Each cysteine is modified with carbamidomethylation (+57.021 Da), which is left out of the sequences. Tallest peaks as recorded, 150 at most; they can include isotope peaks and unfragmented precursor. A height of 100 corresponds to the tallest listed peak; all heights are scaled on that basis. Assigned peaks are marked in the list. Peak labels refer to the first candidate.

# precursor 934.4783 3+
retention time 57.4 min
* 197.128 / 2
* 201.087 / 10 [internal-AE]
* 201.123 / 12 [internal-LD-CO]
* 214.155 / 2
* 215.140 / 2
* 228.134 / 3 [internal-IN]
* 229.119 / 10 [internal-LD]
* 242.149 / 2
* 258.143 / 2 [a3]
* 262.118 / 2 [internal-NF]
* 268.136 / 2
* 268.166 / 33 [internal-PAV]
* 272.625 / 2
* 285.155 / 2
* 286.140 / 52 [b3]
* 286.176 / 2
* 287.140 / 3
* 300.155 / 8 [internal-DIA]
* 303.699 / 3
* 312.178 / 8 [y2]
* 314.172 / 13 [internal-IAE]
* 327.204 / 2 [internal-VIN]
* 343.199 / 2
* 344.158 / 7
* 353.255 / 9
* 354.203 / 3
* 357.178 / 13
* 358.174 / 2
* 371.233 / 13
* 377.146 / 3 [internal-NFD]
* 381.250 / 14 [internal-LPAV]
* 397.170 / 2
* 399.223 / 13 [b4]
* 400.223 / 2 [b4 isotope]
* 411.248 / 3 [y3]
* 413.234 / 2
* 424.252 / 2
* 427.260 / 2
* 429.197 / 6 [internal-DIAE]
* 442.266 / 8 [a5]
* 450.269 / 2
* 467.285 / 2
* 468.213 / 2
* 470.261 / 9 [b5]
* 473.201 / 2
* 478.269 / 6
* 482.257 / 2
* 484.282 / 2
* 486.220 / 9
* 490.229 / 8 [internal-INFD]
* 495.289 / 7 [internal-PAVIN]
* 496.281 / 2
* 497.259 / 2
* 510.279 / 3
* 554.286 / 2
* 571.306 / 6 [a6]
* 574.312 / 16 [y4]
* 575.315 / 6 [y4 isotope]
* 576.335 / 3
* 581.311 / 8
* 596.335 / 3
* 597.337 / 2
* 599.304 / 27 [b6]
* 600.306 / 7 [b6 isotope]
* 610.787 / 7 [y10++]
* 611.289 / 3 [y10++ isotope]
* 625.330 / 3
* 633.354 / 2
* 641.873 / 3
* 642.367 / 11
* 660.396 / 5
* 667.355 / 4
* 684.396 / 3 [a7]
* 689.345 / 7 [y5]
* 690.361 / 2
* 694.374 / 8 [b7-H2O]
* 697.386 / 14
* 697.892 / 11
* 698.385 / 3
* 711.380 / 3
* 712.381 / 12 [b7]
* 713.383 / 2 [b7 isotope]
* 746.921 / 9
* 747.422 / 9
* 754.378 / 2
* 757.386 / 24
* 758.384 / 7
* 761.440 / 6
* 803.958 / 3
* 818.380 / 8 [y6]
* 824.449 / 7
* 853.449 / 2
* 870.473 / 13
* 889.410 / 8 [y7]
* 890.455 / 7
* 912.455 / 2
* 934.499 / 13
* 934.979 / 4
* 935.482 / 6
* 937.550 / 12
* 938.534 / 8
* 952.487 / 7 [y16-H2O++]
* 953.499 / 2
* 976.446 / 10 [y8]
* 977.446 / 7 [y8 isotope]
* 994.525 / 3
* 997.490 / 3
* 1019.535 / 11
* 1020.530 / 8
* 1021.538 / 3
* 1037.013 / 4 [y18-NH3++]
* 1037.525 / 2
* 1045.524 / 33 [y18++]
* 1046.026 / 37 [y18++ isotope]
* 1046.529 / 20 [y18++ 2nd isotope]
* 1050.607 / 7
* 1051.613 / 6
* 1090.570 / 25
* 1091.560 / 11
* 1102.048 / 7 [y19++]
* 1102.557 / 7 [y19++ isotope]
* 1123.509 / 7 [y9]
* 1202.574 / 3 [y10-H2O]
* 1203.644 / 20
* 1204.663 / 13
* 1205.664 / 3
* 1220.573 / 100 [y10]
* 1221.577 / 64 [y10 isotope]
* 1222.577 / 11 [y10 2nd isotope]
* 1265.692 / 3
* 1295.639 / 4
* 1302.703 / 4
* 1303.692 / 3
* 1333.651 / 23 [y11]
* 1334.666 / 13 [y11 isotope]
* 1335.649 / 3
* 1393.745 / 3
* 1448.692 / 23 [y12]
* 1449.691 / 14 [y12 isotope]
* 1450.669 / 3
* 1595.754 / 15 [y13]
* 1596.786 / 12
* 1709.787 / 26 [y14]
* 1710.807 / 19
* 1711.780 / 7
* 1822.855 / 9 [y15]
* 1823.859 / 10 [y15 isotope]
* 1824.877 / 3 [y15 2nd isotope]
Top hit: GLDIAELPAVINFDLPFSAEDYVHR, secure
PTMs: none
Elemental formula: C129H193N31O39
Monoisotopic mass: 2800.4072 Da
Mass error: +2.1 ppm
Share of listed intensity explained: 61%
Cleavages seen: 19 of 24

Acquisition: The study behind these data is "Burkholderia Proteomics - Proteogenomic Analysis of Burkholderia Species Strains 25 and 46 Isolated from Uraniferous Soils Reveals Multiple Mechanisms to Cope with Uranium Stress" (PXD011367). This one is from Burkholderia sp. H5.7(2011). Conditions of this sample: strain: SRS-46; genome: SAMN08567954; material: cells; treatment: untreated (no uranium); dose: 0 µM uranium; time: 1 day; medium: 4 M medium with 0.04% yeast extract. The peptides come from proteins digested with trypsin. Source instrument: Q Exactive.